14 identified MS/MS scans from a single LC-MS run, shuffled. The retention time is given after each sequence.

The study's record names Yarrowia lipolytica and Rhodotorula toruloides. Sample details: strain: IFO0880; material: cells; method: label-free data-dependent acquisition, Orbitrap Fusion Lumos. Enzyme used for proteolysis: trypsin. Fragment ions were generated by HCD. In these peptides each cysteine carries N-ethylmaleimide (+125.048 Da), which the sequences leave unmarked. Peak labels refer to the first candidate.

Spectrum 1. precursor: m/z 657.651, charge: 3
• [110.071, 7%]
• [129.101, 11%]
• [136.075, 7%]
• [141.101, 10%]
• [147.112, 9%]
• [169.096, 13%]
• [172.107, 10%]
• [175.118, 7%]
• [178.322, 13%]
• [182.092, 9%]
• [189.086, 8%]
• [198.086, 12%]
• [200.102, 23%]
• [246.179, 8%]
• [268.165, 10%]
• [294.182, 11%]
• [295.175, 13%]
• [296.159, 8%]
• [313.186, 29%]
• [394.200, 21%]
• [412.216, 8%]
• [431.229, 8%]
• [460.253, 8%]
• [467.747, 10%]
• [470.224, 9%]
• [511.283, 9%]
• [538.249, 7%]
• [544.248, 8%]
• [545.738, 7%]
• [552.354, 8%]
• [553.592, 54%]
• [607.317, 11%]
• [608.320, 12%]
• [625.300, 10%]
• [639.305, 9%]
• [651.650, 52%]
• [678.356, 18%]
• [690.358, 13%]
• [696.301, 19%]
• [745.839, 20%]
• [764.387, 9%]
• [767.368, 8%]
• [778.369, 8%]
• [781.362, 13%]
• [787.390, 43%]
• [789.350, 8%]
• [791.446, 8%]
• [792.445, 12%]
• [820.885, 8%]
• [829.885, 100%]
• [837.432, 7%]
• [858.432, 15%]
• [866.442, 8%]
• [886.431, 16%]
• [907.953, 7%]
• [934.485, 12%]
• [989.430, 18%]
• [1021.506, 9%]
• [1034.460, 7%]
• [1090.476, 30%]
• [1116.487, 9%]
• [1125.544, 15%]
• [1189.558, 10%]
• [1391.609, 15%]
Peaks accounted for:
147.112,y1 +K
294.182,y2 +F
538.249,y4 +DE
789.350,y6 +NH
989.430,y8 +AE
1090.476,y9 +T
545.738,y9++
1189.558,y10 +V
1391.609,y12 +SD
696.301,y12++
745.839,y13++ +V
781.362,y14++ +A
829.885,y15++ +P
553.592,y15+++
886.431,y16++ +L
200.102,b2 +QA
313.186,b3 +L
129.101,y1-H2O
820.885,y15-H2O++
182.092,b2-H2O
295.175,b3-H2O
296.159,b3-NH3
764.387,b8-H2O
172.107,a2
651.650,precursor-H2O+++
141.101,internal-PA-CO
169.096,internal-PA
268.165,internal-PAV
470.224,internal-PAVSD
110.071,Imm-H
Leading candidate: QALPAVSDVTAENHDEFK (prob. 99%)
RT: 54.2 min

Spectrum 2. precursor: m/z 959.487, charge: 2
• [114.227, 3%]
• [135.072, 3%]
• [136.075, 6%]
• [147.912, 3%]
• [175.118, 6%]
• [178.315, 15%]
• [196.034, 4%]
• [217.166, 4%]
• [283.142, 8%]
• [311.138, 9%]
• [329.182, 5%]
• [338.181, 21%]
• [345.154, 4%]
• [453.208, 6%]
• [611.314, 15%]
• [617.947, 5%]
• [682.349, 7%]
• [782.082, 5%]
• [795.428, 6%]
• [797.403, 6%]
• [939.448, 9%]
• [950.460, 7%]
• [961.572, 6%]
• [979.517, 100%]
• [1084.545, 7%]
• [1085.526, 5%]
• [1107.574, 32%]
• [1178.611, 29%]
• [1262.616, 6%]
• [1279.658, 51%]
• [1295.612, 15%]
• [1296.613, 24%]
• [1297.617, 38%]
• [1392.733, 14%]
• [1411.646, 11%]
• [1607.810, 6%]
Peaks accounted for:
175.118,y1 +R
611.314,y5
682.349,y6 +A
795.428,y7 +L
979.517,y9 +PS
1107.574,y10 +Q
1178.611,y11 +A
1279.658,y12 +T
1392.733,y13 +L
311.138,b2 +YF
939.448,b8
283.142,a2
329.182,internal-SQL
136.075,Imm-Y
Leading candidate: YFSQLTAQPSLATFTSR (prob. 99%)
RT: 73.0 min

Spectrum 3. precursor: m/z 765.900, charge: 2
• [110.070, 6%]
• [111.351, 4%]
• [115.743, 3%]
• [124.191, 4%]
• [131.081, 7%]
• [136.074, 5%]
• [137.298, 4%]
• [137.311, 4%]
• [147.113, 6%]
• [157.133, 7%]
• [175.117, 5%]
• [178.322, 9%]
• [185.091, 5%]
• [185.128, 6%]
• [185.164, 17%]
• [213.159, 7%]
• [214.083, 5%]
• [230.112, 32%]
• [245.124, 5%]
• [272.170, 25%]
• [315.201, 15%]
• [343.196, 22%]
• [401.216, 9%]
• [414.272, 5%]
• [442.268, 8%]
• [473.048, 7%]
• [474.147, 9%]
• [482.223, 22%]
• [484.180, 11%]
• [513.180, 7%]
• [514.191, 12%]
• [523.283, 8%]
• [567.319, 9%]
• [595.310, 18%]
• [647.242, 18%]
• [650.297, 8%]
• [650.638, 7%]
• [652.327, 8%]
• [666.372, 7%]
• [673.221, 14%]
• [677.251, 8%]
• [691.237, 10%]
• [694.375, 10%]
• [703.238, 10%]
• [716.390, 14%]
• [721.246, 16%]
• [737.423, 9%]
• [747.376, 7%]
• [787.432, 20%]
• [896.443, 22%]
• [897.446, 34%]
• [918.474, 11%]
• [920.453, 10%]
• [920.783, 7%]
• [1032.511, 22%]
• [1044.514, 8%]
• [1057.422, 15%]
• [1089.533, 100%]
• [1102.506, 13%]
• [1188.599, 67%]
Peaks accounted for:
175.117,y1 +R
272.170,y2 +P
401.216,y3 +E
716.390,y6 +TLT
787.432,y7 +A
918.474,y8 +M
1032.511,y9 +N
1089.533,y10 +G
1188.599,y11 +V
230.112,b3 +SAA
343.196,b4 +I
442.268,b5 +V
595.310,b7-H2O
131.081,a2
315.201,a4
414.272,a5
157.133,internal-AI-CO
185.128,internal-AI
185.164,internal-IV-CO
213.159,internal-IV
Leading candidate: SAAIVGNMATLTEPR (prob. 99%)
RT: 60.9 min

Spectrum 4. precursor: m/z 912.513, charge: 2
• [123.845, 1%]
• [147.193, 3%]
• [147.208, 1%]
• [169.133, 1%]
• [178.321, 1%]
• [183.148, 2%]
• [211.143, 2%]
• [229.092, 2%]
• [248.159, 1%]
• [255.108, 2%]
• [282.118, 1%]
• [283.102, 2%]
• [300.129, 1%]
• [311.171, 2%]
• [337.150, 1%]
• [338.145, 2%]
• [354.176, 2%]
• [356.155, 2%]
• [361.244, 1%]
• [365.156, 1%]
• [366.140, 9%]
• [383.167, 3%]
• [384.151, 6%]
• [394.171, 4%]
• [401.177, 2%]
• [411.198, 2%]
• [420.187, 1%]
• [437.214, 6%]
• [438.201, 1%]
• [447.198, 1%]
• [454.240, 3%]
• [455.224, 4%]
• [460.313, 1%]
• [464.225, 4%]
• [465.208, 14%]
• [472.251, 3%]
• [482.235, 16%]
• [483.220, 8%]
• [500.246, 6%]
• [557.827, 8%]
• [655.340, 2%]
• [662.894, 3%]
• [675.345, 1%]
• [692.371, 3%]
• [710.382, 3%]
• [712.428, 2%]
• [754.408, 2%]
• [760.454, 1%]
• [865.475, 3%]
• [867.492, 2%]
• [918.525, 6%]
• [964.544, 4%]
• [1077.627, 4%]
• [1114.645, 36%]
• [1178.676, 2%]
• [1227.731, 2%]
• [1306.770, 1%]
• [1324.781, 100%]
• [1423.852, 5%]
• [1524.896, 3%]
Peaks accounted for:
248.159,y2 +TK
361.244,y3 +I
460.313,y4 +V
760.454,y7 +SNV
918.525,y9 +SA
1114.645,y11 +PV
557.827,y11++
1227.731,y12 +I
1324.781,y13 +P
662.894,y13++
1423.852,y14 +V
712.428,y14++
1524.896,y15 +T
229.092,b3 +GNG
300.129,b4 +A
401.177,b5 +T
500.246,b6 +V
710.382,b8 +PI
1306.770,y13-H2O
282.118,b4-H2O
283.102,b4-NH3
383.167,b5-H2O
384.151,b5-NH3
482.235,b6-H2O
483.220,b6-NH3
692.371,b8-H2O
472.251,a6
183.148,internal-PI-CO
211.143,internal-PI
Leading candidate: GNGATVPIPVSASNVVITK (prob. 99%)
RT: 68.3 min

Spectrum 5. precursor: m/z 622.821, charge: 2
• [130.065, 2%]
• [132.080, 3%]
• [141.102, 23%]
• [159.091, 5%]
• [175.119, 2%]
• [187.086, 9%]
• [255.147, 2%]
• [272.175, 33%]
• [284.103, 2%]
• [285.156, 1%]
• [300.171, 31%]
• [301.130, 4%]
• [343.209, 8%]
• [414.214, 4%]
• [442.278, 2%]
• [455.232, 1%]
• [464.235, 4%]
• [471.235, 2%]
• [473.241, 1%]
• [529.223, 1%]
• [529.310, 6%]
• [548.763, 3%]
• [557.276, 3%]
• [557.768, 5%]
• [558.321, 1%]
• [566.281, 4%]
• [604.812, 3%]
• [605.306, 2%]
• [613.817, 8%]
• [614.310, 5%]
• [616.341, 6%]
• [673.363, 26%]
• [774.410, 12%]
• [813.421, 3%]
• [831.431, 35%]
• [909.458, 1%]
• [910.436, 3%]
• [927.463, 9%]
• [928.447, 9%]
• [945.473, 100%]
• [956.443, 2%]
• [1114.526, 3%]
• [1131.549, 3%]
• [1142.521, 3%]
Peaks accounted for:
175.119,y1 +R
272.175,y2 +P
343.209,y3 +A
442.278,y4 +V
529.310,y5 +S
616.341,y6 +S
673.363,y7 +G
774.410,y8 +T
831.431,y9 +G
945.473,y10 +N
473.241,y10++
1131.549,y11 +W
566.281,y11++
300.171,b2 +LW
414.214,b3 +N
471.235,b4 +G
255.147,y2-NH3
813.421,y9-H2O
927.463,y10-H2O
928.447,y10-NH3
464.235,y10-H2O++
1114.526,y11-NH3
557.276,y11-H2O++
557.768,y11-NH3++
956.443,b10-NH3
613.817,precursor-H2O++
614.310,precursor-NH3++
301.130,internal-WN
159.091,Imm-W
Leading candidate: LWNGTGSSVAPR (prob. 99%)
RT: 39.3 min

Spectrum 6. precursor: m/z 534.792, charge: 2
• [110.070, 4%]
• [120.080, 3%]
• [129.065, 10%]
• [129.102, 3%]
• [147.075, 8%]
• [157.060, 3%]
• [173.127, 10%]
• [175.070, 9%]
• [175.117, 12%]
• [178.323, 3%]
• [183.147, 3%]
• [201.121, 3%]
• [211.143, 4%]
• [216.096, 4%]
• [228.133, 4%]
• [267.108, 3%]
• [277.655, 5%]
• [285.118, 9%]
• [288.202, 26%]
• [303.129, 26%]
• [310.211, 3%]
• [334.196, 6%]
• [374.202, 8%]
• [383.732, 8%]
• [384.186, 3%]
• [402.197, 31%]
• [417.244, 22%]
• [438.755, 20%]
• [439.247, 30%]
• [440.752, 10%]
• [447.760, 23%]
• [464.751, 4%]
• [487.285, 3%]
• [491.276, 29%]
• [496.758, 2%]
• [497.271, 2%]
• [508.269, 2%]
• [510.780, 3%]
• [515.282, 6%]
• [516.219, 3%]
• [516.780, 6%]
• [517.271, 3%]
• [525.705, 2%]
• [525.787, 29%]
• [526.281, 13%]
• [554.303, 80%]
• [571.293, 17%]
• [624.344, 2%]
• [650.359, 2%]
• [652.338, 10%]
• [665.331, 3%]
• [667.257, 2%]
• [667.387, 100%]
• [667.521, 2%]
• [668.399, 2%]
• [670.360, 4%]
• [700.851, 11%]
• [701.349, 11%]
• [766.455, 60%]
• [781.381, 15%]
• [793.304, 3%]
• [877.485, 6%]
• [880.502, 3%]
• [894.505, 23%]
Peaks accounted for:
175.117,y1 +R
288.202,y2 +L
417.244,y3 +E
554.303,y4 +H
277.655,y4++
667.387,y5 +L
334.196,y5++
766.455,y6 +V
383.732,y6++
894.505,y7 +Q
447.760,y7++
491.276,y8++ +S
175.070,b2 +SS
303.129,b3 +Q
402.197,b4 +V
515.282,b5 +L
652.338,b6 +H
781.381,b7 +E
650.359,y5-NH3
877.485,y7-NH3
438.755,y7-H2O++
439.247,y7-NH3++
157.060,b2-H2O
285.118,b3-H2O
384.186,b4-H2O
497.271,b5-H2O
147.075,a2
374.202,a4
487.285,a5
624.344,a6
525.787,precursor-H2O++
526.281,precursor-NH3++
216.096,internal-SQ
228.133,internal-QV
267.108,internal-HE
110.070,Imm-H
Leading candidate: SSQVLHELR (prob. 99%)
RT: 28.5 min

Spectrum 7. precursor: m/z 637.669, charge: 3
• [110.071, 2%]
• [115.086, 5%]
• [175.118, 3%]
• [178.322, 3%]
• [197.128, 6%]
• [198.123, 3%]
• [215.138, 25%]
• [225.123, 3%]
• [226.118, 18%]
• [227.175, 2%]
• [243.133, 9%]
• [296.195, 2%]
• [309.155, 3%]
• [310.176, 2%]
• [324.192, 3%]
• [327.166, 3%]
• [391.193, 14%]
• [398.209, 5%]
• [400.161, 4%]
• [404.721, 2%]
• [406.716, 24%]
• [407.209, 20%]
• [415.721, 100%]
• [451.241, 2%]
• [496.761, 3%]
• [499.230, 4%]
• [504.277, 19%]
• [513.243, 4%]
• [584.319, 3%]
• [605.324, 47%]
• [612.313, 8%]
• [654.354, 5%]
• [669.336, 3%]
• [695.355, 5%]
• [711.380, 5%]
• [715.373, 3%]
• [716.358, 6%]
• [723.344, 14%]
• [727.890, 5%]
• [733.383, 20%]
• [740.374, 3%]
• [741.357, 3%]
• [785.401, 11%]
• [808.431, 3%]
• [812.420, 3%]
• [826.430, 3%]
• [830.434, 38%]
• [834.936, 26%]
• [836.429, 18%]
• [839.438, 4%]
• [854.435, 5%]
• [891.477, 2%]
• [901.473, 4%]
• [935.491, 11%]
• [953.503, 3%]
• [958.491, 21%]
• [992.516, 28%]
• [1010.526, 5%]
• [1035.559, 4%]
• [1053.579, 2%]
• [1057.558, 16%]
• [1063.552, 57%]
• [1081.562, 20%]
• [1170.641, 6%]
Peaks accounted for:
175.118,y1 +R
391.193,y3 +SE
504.277,y4 +L
605.324,y5 +T
733.383,y6 +Q
830.434,y7 +P
415.721,y7++
901.473,y8 +A
451.241,y8++
958.491,y9 +G
1057.558,y10 +V
1170.641,y11 +I
654.354,y12++ +H
727.890,y13++ +F
785.401,y14++ +D
834.936,y15++ +V
891.477,y16++ +L
243.133,b2 +EL
741.357,b6
854.435,b7 +I
953.503,b8 +V
1010.526,b9 +G
1081.562,b10 +A
715.373,y6-H2O
716.358,y6-NH3
812.420,y7-H2O
406.716,y7-H2O++
407.209,y7-NH3++
826.430,y15-NH3++
225.123,b2-H2O
324.192,b3-H2O
723.344,b6-H2O
836.429,b7-H2O
935.491,b8-H2O
992.516,b9-H2O
496.761,b9-H2O++
1063.552,b10-H2O
695.355,b13-H2O++
215.138,a2
198.123,internal-PQ-CO
226.118,internal-PQ
309.155,internal-PQT-H2O
327.166,internal-PQT
400.161,internal-DFH
499.230,internal-VDFH
513.243,internal-DFHI
110.071,Imm-H
Leading candidate: ELVDFHIVGAPQTLSER (prob. 99%)
RT: 71.7 min

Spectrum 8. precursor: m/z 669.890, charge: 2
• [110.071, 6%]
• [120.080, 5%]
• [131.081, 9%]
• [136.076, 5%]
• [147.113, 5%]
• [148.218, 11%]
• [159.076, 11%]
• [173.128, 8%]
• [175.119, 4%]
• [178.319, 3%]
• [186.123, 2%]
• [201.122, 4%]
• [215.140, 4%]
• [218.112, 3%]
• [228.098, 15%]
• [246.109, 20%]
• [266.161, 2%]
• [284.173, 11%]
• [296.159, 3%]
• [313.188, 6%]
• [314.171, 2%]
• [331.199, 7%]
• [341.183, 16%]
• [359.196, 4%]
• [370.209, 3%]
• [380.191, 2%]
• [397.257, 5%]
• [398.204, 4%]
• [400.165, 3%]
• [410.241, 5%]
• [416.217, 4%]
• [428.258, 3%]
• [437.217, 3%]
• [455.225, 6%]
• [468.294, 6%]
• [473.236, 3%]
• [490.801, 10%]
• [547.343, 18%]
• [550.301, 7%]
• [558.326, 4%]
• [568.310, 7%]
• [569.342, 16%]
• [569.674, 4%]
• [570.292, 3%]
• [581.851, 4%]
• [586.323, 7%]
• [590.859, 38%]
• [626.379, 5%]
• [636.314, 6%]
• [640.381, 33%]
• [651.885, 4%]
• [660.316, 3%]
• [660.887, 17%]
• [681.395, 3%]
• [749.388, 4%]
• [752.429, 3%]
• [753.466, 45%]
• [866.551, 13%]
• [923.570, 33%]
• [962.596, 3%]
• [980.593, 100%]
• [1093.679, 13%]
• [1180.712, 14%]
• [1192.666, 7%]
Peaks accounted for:
147.113,y1 +K
284.173,y2 +H
397.257,y3 +L
468.294,y4 +A
569.342,y5 +T
640.381,y6 +A
753.466,y7 +L
866.551,y8 +L
923.570,y9 +G
980.593,y10 +G
490.801,y10++
1093.679,y11 +L
547.343,y11++
1180.712,y12 +S
590.859,y12++
626.379,y13++ +A
159.076,b2 +SA
246.109,b3 +S
359.196,b4 +L
416.217,b5 +G
473.236,b6 +G
586.323,b7 +L
1192.666,b13
266.161,y2-H2O
962.596,y10-H2O
581.851,y12-H2O++
228.098,b3-H2O
341.183,b4-H2O
398.204,b5-H2O
455.225,b6-H2O
568.310,b7-H2O
681.395,b8-H2O
752.429,b9-H2O
131.081,a2
218.112,a3
331.199,a4
558.326,a7
660.887,precursor-H2O++
110.071,Imm-H
Leading candidate: SASLGGLLATALHK (prob. 99%)
RT: 72.6 min

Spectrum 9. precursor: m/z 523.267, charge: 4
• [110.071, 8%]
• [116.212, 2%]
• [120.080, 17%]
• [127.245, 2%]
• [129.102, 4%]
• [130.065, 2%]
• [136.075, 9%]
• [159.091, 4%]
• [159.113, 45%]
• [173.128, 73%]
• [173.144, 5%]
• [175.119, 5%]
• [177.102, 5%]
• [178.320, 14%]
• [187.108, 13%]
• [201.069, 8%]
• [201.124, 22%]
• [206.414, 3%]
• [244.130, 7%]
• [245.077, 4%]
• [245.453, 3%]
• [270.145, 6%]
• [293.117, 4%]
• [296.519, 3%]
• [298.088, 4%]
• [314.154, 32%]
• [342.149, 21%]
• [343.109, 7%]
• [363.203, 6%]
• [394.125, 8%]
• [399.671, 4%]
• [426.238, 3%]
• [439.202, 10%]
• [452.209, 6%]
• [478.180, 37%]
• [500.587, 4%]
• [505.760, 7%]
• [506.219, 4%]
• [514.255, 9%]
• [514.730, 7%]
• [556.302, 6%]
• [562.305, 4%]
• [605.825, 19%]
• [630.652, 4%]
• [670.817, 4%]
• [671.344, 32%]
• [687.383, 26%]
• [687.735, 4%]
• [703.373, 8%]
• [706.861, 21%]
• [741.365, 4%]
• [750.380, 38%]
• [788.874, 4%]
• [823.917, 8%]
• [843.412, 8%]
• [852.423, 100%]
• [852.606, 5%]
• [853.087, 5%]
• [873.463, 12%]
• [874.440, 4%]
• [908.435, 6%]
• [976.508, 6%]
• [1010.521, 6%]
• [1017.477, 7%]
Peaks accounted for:
687.383,y6
873.463,y7 +W
1010.521,y8 +H
505.760,y8++
562.305,y9++ +L
605.825,y10++ +S
671.344,y11++ +M
706.861,y12++ +A
750.380,y13++ +S
500.587,y13+++
823.917,y14++ +F
852.423,y15++ +G
630.652,y17+++ +SV
201.124,b2 +TV
129.102,y1-H2O
741.365,y13-H2O++
843.412,y15-H2O++
270.145,b3-H2O
426.238,b5-H2O
173.128,a2
159.113,internal-VS-CO
187.108,internal-VS
244.130,internal-SVG
110.071,Imm-H
120.080,Imm-F
159.091,Imm-W
Leading candidate: TVSVGFSAMSLHWPATDRK (prob. 99%)
RT: 69.0 min

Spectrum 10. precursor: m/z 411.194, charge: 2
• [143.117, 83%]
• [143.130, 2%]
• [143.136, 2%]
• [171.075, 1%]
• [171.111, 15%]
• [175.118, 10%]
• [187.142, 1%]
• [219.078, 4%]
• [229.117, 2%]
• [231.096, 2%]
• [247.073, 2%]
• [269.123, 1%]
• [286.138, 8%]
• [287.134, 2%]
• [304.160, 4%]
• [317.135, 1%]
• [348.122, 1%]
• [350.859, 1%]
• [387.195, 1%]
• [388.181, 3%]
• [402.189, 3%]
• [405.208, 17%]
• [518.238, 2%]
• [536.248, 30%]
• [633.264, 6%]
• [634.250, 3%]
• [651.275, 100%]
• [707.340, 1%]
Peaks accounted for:
175.118,y1 +R
304.160,y2 +E
405.208,y3 +T
536.248,y4 +M
651.275,y5 +D
171.111,b2 +GL
286.138,b3 +D
287.134,y2-NH3
387.195,y3-H2O
388.181,y3-NH3
518.238,y4-H2O
633.264,y5-H2O
634.250,y5-NH3
317.135,y5-H2O++
143.117,a2
402.189,precursor-H2O++
219.078,internal-DM-CO
229.117,internal-LD
231.096,internal-TE
247.073,internal-DM
348.122,internal-DMT
Leading candidate: GLDMTER (prob. 99%)
RT: 27.1 min

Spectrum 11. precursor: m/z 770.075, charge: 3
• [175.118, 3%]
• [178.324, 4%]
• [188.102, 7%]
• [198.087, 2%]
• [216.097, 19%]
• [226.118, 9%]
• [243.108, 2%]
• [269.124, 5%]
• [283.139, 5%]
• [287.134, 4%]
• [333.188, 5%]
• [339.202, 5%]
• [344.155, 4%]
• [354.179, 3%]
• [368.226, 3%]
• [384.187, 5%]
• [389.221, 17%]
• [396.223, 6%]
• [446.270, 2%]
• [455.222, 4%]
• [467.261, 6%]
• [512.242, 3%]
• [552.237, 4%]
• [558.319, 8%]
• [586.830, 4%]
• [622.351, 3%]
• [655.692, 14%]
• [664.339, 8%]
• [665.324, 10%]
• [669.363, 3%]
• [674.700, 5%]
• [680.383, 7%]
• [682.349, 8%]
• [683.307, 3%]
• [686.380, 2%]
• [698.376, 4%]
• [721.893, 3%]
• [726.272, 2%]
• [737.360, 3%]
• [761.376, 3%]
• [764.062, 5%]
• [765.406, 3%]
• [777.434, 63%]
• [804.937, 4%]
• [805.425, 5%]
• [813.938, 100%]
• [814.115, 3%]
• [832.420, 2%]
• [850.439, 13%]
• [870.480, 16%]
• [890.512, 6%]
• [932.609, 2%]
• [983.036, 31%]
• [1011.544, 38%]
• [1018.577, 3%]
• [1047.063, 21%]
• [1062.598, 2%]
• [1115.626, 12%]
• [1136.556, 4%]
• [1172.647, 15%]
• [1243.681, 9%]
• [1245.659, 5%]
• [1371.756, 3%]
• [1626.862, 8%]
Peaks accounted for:
175.118,y1 +R
333.188,y3 +SA
446.270,y4 +L
680.383,y6 +PH
777.434,y7 +P
389.221,y7++
890.512,y8 +L
1018.577,y9 +Q
1115.626,y10 +P
558.319,y10++
1172.647,y11 +G
586.830,y11++
1243.681,y12 +A
622.351,y12++
1371.756,y13 +Q
686.380,y13++
721.893,y14++ +A
765.406,y15++ +S
1626.862,y16 +P
813.938,y16++
870.480,y17++ +L
983.036,y19++ +PQ
1011.544,y20++ +G
674.700,y20+++
1047.063,y21++ +A
698.376,y21+++
216.097,b2 +NT
287.134,b3 +A
344.155,b4 +G
682.349,b7 +PQL
1136.556,b12
804.937,y16-H2O++
805.425,y16-NH3++
198.087,b2-H2O
269.124,b3-H2O
552.237,b6-NH3
664.339,b7-H2O
665.324,b7-NH3
188.102,a2
764.062,precursor-H2O+++
226.118,internal-PQ
283.139,internal-GPQ
339.202,internal-PQL
354.179,internal-AGPQ
384.187,internal-PSAQ
396.223,internal-GPQL
455.222,internal-PSAQA
512.242,internal-PSAQAG
Leading candidate: NTAGPQLPSAQAGPQLPPHLSAR (prob. 99%)
RT: 56.1 min

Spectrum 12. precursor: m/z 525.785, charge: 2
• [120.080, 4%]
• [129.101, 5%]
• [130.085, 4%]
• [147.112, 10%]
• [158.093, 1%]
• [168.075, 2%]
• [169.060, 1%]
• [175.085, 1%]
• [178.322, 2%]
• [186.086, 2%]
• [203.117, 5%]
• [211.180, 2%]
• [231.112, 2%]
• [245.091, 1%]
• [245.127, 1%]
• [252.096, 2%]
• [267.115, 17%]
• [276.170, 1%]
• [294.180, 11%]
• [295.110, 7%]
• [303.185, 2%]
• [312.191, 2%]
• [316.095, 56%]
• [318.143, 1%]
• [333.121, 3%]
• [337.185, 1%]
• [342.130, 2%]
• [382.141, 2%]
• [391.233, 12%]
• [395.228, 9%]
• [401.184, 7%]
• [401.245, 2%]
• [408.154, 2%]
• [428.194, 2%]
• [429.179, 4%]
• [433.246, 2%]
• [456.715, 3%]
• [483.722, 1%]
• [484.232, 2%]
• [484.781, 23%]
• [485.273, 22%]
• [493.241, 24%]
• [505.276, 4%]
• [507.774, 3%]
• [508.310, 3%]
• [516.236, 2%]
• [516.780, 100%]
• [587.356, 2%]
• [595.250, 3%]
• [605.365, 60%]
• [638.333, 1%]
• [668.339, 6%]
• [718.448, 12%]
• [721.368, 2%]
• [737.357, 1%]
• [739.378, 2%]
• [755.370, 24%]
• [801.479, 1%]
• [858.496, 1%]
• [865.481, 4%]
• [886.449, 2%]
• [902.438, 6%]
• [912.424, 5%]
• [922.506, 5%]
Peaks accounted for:
147.112,y1 +K
294.180,y2 +F
395.228,y3 +T
508.310,y4 +L
605.365,y5 +P
303.185,y5++
718.448,y6 +L
865.481,y7 +M(+15.99)
433.246,y7++
922.506,y8 +G
186.086,b2 +QG
333.121,b3 +M(+15.99)
129.101,y1-H2O
130.085,y1-NH3
276.170,y2-H2O
587.356,y5-H2O
801.479,y7-CH4SO
401.245,y7-CH4SO++
168.075,b2-H2O
169.060,b2-NH3
316.095,b3-NH3
428.194,b4-H2O
429.179,b4-NH3
638.333,b6-H2O
739.378,b7-H2O
886.449,b8-H2O
158.093,a2
516.780,precursor-H2O++
312.191,internal-PLT
120.080,Imm-F
Leading candidate: QGM(+15.99)LPLTFK (prob. 99%)
Probably mixed in: M(+15.99)FSYNPFK, 2+, precursor 525.24. Ions: b2 295.110, b3 382.141, y3 391.233, y4 505.276, y5 668.339, y6 755.370, y7 902.438
RT: 56.6 min

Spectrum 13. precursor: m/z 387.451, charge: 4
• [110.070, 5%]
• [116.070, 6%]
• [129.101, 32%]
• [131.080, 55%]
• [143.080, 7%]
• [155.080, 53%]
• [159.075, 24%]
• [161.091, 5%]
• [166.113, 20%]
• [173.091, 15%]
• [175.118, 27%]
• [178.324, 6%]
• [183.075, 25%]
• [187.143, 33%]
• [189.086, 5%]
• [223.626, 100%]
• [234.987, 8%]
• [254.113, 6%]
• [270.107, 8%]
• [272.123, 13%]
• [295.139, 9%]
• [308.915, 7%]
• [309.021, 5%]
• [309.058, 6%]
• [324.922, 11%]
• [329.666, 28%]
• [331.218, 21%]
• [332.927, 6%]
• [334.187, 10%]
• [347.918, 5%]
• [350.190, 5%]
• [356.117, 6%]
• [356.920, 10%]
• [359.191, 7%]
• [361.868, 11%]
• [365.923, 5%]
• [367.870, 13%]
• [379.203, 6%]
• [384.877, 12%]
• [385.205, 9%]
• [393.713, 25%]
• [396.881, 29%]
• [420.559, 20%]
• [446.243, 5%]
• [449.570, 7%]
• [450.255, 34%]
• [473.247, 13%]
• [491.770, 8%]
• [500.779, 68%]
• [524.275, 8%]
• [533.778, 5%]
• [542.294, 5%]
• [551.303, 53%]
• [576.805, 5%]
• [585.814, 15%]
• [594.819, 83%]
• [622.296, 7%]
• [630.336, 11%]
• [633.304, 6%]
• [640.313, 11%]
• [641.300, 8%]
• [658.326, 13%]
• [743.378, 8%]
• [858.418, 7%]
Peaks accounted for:
175.118,y1 +R
331.218,y2 +R
166.113,y2++
446.243,y3 +D
223.626,y3++
658.326,y5 +PD
329.666,y5++
393.713,y6++ +K
450.255,y7++ +L
500.779,y8++ +T
334.187,y8+++
551.303,y9++ +T
367.870,y9+++
594.819,y10++ +S
396.881,y10+++
630.336,y11++ +A
420.559,y11+++
449.570,y12+++ +S
473.247,y13+++ +A
640.313,y5-H2O
641.300,y5-NH3
385.205,y6-NH3++
491.770,y8-H2O++
542.294,y9-H2O++
585.814,y10-H2O++
183.075,b2-H2O
270.107,b3-H2O
173.091,a2
131.080,internal-AS-CO
159.075,internal-AS
161.091,internal-ST-CO
189.086,internal-ST
Leading candidate: EASASTTLKPDDRR (prob. 99%)
RT: 16.9 min

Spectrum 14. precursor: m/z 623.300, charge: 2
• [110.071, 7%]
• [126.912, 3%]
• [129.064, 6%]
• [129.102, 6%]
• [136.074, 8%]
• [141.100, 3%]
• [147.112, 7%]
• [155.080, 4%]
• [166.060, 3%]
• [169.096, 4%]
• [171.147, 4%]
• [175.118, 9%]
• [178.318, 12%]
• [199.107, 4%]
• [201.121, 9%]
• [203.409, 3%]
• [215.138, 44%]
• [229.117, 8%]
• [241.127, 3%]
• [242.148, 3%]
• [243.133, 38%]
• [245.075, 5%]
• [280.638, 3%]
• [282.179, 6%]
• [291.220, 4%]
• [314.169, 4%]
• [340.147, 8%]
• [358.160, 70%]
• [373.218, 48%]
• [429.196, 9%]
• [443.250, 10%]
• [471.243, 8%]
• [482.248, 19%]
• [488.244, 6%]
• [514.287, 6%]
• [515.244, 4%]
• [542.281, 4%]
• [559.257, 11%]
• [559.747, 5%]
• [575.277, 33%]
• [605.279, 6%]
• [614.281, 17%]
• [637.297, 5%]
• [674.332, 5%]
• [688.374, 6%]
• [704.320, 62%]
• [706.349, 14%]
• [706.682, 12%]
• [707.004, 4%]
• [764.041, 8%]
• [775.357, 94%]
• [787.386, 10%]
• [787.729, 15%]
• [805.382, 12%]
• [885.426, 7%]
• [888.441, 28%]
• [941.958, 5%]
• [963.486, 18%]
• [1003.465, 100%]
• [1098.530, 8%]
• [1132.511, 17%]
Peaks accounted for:
175.118,y1 +R
373.218,y3 +PT
488.244,y4 +D
575.277,y5 +S
704.320,y6 +E
775.357,y7 +A
888.441,y8 +L
1003.465,y9 +D
1132.511,y10 +E
243.133,b2 +LE
358.160,b3 +D
471.243,b4 +L
542.281,b5 +A
340.147,b3-H2O
215.138,a2
443.250,a4
514.287,a5
199.107,internal-PT
201.121,internal-DL-CO
229.117,internal-DL
245.075,internal-ED
314.169,internal-LAE
429.196,internal-EDLA
Leading candidate: LEDLAESDPTR (prob. 99%)
RT: 35.6 min